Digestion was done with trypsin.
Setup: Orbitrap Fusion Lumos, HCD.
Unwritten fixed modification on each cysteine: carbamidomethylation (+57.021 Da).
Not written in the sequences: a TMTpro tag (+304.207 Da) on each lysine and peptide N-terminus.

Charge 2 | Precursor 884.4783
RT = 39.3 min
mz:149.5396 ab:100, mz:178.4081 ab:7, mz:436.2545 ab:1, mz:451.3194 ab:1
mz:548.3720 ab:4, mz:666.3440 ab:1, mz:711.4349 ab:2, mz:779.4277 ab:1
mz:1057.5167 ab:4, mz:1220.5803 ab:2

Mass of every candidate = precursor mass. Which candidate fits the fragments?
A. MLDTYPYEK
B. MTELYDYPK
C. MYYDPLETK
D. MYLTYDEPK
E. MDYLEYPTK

Which one? B, MTELYDYPK. Matched b and y ions: 2 for A, 8 for B, 2 for C, 4 for D and 2 for E.

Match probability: 0.90
Peak annotations: 451.3194 y1, 548.3720 y2, 711.4349 y3, 436.2545 b1, 666.3440 b3, 779.4277 b4, 1057.5167 b6, 1220.5803 b7